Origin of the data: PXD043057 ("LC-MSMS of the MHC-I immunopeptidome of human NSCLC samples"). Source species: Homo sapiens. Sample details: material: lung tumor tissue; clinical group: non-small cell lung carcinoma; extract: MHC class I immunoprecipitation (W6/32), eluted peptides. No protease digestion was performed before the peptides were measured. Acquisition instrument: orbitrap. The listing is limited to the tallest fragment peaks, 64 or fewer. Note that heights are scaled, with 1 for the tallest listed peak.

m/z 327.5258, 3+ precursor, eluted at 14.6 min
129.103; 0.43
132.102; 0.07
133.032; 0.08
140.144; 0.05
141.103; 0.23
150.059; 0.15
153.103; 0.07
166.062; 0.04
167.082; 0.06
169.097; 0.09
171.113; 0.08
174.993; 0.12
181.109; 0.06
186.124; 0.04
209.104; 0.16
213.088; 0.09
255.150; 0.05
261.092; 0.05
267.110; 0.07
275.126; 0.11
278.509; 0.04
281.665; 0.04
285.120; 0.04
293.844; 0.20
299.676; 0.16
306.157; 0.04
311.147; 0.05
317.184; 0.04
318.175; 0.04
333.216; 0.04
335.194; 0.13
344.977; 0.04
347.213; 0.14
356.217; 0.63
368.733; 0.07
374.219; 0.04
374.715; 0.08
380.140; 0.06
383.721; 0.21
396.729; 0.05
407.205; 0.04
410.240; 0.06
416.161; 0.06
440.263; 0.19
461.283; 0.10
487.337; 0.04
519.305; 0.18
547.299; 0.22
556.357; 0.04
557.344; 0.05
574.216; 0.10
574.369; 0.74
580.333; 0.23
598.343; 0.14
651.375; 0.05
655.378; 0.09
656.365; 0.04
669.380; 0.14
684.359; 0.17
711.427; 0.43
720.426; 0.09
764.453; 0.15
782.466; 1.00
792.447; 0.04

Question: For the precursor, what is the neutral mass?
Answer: Take the m/z, subtract 1.00728, multiply what remains by 3, and you get 979.556 Da.

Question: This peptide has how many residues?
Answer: The peptide has 9 residues.

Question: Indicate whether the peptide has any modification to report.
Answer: Modifications to report: none.

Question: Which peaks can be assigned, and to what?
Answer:
132.102  y(1)
487.337  y(4)
574.369  y(5)
711.427  y(6)
356.217  y(6)^2+
782.466  y(7)
440.263  y(8)^2+
293.844  y(8)^3+
407.205  b(4)
556.357  y(5)-H2O
557.344  y(5)-NH3
347.213  y(6)-H2O^2+
764.453  y(7)-H2O
171.113  a(2)
141.103  internal PA-CO
169.097  internal PA
181.109  internal AH-CO
209.104  internal AH
306.157  internal PAH

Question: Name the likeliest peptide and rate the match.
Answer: TPAHSRKAL
Match probability: 99%
Alternatives: none